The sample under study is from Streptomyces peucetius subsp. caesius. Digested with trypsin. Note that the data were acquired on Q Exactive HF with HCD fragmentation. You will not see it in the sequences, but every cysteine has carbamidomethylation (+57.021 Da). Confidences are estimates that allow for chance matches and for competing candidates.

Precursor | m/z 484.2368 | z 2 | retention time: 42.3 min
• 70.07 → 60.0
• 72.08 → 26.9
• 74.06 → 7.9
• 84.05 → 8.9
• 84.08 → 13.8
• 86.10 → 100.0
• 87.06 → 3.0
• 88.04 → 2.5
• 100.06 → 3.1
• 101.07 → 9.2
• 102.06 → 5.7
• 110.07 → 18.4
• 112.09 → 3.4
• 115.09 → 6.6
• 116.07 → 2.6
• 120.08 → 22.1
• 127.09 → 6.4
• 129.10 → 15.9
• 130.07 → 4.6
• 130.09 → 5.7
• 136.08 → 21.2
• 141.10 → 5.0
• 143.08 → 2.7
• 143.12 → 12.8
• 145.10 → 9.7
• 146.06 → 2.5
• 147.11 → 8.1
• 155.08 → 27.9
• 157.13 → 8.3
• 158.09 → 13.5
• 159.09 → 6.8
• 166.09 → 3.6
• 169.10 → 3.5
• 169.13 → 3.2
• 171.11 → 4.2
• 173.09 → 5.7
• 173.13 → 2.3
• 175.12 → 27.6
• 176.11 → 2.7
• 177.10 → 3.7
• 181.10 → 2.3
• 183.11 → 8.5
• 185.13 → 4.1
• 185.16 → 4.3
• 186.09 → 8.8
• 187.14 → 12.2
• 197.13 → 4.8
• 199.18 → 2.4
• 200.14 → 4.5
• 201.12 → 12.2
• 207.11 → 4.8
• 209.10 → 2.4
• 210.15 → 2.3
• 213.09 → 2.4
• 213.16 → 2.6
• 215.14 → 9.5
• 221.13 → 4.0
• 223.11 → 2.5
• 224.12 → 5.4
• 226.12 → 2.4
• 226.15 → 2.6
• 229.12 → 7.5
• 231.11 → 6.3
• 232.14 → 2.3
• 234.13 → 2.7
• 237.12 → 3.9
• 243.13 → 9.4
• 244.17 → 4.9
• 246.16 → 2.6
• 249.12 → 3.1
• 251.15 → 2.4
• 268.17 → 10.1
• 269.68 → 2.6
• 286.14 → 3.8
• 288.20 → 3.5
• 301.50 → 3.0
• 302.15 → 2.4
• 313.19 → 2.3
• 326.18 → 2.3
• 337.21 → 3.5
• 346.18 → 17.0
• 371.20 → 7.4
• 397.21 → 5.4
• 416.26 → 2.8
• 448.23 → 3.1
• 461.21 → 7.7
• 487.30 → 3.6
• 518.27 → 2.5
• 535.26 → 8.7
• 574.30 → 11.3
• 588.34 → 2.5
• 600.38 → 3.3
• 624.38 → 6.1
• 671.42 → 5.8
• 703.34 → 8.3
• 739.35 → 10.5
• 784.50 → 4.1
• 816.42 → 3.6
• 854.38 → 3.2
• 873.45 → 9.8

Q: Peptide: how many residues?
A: The peptide has 8 residues.

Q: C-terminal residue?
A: Arginine (R).

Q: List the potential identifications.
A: {"LDGFSSWR": "99%"}

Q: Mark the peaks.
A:
- imm(L/I), 86.10
- imm(D), 88.04
- imm(R-NH3), 112.09
- imm(F), 120.08
- y1-NH3, 158.09
- imm(W), 159.09
- y1, 175.12
- a2, 201.12
- b2, 229.12
- b3, 286.14
- y3, 448.23
- y4, 535.26
- y6, 739.35
- y7, 854.38

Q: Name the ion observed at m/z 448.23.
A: It is y3 at m/z 448.23: the last 3 residues (SWR), charge 1+.

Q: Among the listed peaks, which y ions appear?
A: y1, y3, y4, y6 and y7.

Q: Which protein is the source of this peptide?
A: Protein kinase family protein (OGH68_18570, A0ABY6I8F3), residues 91 to 98.